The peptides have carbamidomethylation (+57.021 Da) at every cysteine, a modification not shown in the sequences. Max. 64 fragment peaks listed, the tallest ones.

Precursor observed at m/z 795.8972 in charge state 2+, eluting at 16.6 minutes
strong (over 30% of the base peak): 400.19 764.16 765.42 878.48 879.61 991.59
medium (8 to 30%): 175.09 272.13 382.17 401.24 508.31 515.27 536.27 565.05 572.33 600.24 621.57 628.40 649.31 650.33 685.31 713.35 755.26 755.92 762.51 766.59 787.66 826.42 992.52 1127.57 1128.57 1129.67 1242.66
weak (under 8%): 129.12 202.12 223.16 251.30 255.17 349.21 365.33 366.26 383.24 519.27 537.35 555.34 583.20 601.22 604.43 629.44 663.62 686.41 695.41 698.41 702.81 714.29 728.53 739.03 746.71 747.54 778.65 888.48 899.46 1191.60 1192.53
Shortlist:
1. NSM(ox)NHIIHIDQPR	very strong, 99%
Mods: oxidation on M3; Precursor error: +4.1 ppm; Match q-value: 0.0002
Labelled peaks: {"175.09": "y1", "202.12": "b2", "255.17": "y2-NH3", "272.13": "y2", "349.21": "b3", "382.17": "y3-H2O", "400.19": "y3", "401.24": "y3 isotope", "515.27": "y4", "565.05": "y9++", "572.33": "a5", "583.20": "b5-NH3", "600.24": "b5", "601.22": "b5 isotope", "628.40": "y5", "629.44": "y5 isotope", "685.31": "a6", "713.35": "b6", "714.29": "b6 isotope", "739.03": "y12++", "747.54": "y6-H2O", "765.42": "y6", "766.59": "y6 isotope", "787.66": "prec-NH3++", "826.42": "b7", "878.48": "y7", "879.61": "y7 isotope", "991.59": "y8", "992.52": "y8 isotope", "1128.57": "y9", "1129.67": "y9 isotope", "1191.60": "b10", "1192.53": "b10 isotope", "1242.66": "y10"}

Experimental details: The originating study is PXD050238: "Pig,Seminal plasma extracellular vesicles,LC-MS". In terms of species, the sample is from Sus scrofa domesticus. Recorded for this sample: strain: Yorkshire; material: seminal plasma extracellular vesicles; extract: ultracentrifugation-isolated vesicles, urea lysis, FASP trypsin digest. Enzyme used for proteolysis: trypsin. The fragmentation method was HCD, and the measurements were made on Orbitrap Fusion. Fragment m/z values are accurate only to about 0.5.